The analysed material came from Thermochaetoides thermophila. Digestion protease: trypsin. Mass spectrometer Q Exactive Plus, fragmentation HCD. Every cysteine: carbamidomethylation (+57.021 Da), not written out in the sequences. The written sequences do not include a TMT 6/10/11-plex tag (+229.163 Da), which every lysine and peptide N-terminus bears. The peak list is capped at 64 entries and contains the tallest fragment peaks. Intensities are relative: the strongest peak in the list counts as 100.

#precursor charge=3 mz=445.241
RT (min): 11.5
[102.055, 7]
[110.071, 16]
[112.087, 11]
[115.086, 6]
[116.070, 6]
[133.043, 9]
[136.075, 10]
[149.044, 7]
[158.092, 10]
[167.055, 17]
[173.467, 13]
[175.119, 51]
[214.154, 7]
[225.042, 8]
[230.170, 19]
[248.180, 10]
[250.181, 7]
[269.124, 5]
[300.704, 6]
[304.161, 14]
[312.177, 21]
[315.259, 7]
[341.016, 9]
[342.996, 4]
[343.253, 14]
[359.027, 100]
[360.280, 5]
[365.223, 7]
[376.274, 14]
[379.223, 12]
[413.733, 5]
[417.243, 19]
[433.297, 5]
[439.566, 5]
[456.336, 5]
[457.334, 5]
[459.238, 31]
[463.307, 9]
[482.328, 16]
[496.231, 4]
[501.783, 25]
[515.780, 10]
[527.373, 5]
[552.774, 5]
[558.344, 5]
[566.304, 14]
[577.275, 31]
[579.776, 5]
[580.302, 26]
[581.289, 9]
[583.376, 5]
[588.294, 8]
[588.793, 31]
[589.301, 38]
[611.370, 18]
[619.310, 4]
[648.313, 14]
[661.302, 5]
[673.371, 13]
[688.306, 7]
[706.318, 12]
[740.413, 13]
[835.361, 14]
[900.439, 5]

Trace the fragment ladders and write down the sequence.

The neutral mass calculated from the precursor m/z 445.241 and charge 3+ is 1332.701 Da.

The y series is read from the C-terminus and starts from water plus a proton (19.018):
y1 175.119: +156.101 = R
y2 304.161: +129.042 = E
y3 417.243: +113.082 = L/I
y4 577.275: +160.032 = C(+57.02)
y5 706.318: +129.043 = E
y6 835.361: +129.043 = E
Intact peptide (MH+) less the final y ion: 498.35 = possibly L/I + R, after taking off the terminal +229.16

These steps get as far as [gap 498.35]EECLER, leaving the gaps open. L = Leu or Ile.

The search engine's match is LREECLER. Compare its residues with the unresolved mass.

498.35 = [TMT6plex]-LR (calculated 498.348)
Calculated mass 1332.702 Da; observed 1332.701 Da.

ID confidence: 99%
Peak annotations: Imm-E at 102.055 | Imm-R-NH3 at 112.087 | Imm-C(cam) at 133.043 | y1-NH3 at 158.092 | y1 at 175.119 | whole tag at 230.170 | b2++ at 250.181 | y2 at 304.161 | a1 at 315.259 | b1 at 343.253 | b4++ at 379.223 | y3 at 417.243 | prec-NH3+++ at 439.566 | b5++ at 459.238 | b2-NH3 at 482.328 | y7++ at 496.231 | b6++ at 515.780 | y4 at 577.275 | b7++ at 580.302 | b3-NH3 at 611.370 | y5-H2O at 688.306 | y5 at 706.318 | b4-NH3 at 740.413 | y6 at 835.361 | b5-NH3 at 900.439